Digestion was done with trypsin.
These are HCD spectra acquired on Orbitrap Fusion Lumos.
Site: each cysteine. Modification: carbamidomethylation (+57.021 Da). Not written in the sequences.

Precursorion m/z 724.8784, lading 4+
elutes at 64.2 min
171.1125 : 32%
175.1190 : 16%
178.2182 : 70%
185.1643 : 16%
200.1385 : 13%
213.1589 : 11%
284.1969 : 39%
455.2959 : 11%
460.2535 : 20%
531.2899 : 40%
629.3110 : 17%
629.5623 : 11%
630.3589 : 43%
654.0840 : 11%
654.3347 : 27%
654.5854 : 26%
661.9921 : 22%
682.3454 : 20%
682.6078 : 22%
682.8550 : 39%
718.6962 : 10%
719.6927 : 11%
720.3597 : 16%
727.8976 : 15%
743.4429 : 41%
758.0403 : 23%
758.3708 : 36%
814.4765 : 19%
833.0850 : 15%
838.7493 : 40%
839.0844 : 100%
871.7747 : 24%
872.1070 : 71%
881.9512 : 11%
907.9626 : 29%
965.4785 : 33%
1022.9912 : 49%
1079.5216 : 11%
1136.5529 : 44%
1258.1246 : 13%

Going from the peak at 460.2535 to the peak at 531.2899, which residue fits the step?
The spacing of 71.0364 matches alanine (A), whose residue mass is 71.0371.

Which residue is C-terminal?
R, arginine.

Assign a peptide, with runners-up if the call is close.
AVIVK(gg)NIDDGTSDRPYSHALVAGIDR, probability 99%

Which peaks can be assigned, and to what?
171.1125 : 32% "b2"
175.1190 : 16% "y1"
178.2182 : 70% "?"
185.1643 : 16% "internal VI-CO"
200.1385 : 13% "?"
213.1589 : 11% "internal VI"
284.1969 : 39% "b3"
455.2959 : 11% "internal IVK(gg)"
460.2535 : 20% "y4"
531.2899 : 40% "y5"
629.3110 : 17% "?"
629.5623 : 11% "?"
630.3589 : 43% "y6"
654.0840 : 11% "y23++++"
654.3347 : 27% "y23++++ M+1"
654.5854 : 26% "y23++++ M+2"
661.9921 : 22% "?"
682.3454 : 20% "?"
682.6078 : 22% "?"
682.8550 : 39% "?"
718.6962 : 10% "b19+++"
719.6927 : 11% "?"
720.3597 : 16% "?"
727.8976 : 15% "y13++"
743.4429 : 41% "y7"
758.0403 : 23% "y21+++"
758.3708 : 36% "y21+++ M+1"
814.4765 : 19% "y8"
833.0850 : 15% "?"
838.7493 : 40% "y22+++"
839.0844 : 100% "y22+++ M+1"
871.7747 : 24% "y23+++"
872.1070 : 71% "y23+++ M+1"
881.9512 : 11% "?"
907.9626 : 29% "y17++"
965.4785 : 33% "y18++"
1022.9912 : 49% "y19++"
1079.5216 : 11% "y20++"
1136.5529 : 44% "y21++"
1258.1246 : 13% "?"